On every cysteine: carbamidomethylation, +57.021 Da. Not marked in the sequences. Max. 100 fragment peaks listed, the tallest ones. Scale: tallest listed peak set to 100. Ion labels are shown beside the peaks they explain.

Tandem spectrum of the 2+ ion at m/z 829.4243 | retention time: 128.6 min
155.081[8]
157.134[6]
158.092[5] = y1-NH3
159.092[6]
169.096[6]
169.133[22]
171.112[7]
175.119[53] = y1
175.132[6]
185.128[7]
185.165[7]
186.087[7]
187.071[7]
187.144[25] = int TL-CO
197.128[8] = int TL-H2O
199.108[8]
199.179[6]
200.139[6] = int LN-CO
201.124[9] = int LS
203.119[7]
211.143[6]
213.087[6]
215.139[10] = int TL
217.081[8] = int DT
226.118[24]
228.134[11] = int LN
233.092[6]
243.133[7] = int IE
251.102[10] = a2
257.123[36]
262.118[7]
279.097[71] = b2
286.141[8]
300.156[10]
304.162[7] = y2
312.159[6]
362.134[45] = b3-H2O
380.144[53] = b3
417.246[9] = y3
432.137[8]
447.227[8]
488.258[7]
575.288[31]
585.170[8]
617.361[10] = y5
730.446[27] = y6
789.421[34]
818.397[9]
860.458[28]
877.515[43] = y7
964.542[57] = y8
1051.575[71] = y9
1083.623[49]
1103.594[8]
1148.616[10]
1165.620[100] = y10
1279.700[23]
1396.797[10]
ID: YDTLNSSFLSLIER (0.99)
Monoisotopic mass: 1656.8359 Da
Error: -1.1 ppm
Explained intensity: 59%
Backbone bonds with an ion: 11 of 13

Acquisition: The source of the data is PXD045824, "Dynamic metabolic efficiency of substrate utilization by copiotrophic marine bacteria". The study covers Alteromonas macleodii and Ruegeria pomeroyi DSS-3. Sample details: strain: DSS-3; material: cells; medium: acetate. Protease: trypsin. Instrument for these spectra: Orbitrap Fusion.